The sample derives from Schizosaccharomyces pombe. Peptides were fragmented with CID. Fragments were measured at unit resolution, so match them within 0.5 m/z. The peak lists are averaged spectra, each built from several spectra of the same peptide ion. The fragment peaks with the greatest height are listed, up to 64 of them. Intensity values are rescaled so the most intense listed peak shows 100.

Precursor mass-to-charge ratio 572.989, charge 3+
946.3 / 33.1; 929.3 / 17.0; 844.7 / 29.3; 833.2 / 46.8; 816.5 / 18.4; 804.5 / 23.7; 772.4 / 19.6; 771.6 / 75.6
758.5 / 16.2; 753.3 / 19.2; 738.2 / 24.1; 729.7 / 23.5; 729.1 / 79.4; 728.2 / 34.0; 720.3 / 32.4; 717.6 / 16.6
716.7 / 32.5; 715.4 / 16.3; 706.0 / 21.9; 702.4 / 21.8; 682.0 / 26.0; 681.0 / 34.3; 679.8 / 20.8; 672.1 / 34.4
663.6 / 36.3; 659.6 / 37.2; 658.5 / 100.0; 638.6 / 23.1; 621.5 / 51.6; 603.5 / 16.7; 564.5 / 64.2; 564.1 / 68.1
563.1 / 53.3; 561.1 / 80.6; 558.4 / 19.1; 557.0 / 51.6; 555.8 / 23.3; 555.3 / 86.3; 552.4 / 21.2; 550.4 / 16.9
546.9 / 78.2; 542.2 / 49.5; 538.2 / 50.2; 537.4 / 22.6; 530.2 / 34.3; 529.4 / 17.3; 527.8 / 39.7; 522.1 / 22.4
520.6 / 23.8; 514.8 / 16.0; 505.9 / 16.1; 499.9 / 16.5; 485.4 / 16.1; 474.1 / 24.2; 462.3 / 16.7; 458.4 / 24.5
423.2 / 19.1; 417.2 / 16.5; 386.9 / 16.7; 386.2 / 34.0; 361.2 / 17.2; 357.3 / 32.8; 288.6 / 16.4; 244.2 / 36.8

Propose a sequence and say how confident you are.
IEANFSNGLLTVTLPK - 0.99

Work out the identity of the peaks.
244.2 = y2, 357.3 = y3, 458.4 = y4, 658.5 = y6, 771.6 = y7, 702.4 = y13²⁺, 738.2 = y14²⁺, 417.2 = b8²⁺, 474.1 = b9²⁺, 530.2 = b10²⁺, 681.0 = b13²⁺, 621.5 = b12-H2O²⁺, 672.1 = b13-H2O²⁺, 659.6 = y6+i, 772.4 = y7+i